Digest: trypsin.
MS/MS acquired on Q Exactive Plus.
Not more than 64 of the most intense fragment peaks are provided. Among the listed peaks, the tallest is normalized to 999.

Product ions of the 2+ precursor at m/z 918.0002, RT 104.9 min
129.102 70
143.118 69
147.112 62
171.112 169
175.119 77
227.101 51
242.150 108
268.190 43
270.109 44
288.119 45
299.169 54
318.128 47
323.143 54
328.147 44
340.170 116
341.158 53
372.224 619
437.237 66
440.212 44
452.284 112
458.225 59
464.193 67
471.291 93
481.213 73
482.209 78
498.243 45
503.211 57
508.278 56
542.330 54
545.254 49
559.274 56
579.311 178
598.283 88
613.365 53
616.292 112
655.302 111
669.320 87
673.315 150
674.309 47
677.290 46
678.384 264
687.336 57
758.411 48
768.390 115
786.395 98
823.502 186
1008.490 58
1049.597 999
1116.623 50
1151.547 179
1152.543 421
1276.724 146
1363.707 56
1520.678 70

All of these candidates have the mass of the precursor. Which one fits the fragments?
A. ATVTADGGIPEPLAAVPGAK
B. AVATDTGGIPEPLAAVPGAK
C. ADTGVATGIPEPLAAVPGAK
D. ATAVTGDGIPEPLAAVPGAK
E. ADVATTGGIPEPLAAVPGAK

Choose B, AVATDTGGIPEPLAAVPGAK.

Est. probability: 99%
Peak labels: [(1049.597, "y11"), (372.224, "y4"), (823.502, "y9"), (579.311, "int. PEPLAA"), (171.112, "b2"), (673.315, "b8"), (1276.724, "y14"), (768.390, "b9-H2O"), (452.284, "int. PLAAV"), (616.292, "b7"), (655.302, "b8-H2O"), (242.150, "b3"), (786.395, "b9"), (471.291, "y5"), (598.283, "b7-H2O"), (129.102, "y1-H2O"), (143.118, "a2"), (437.237, "int. IPEP"), (147.112, "y1"), (458.225, "b5"), (559.274, "b6"), (508.278, "int. PEPLA"), (542.330, "y6"), (613.365, "y7"), (227.101, "int. PE"), (318.128, "int. TDT"), (288.119, "int. ATD"), (270.109, "int. ATD-H2O"), (440.212, "b5-H2O")]